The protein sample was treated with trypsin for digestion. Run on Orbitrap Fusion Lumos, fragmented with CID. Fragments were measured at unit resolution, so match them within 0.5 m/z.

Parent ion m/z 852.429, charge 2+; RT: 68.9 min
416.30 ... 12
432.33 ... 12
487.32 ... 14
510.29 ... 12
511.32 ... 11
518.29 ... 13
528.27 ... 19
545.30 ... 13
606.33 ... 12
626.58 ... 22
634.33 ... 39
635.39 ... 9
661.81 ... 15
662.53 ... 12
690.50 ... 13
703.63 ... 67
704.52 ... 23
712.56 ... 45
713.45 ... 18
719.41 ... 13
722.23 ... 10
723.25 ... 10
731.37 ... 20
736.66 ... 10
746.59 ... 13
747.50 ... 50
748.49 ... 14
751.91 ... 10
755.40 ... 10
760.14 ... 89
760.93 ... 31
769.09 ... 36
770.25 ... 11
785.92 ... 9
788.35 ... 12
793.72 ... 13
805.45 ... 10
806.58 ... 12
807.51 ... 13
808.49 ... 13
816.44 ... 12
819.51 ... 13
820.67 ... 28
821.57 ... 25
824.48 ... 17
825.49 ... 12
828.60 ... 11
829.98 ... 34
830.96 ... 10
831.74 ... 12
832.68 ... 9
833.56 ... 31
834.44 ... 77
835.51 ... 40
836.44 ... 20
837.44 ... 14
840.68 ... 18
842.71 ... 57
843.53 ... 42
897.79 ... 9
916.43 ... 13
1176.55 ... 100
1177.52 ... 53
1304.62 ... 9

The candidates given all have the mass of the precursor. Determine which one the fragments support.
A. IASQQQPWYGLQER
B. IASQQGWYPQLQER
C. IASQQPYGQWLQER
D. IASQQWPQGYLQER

Final answer: C, IASQQPYGQWLQER. In terms of matched b and y ions, the counts are 6 for A, 7 for B, 9 for C and 6 for D.

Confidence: near certain
Peak annotations: y3 at 432.33; b5-H2O at 510.29; b5 at 528.27; y4 at 545.30; y5 at 731.37; b7 at 788.35; y7 at 916.43; y9 at 1176.55; y9 isotope at 1177.52; y10 at 1304.62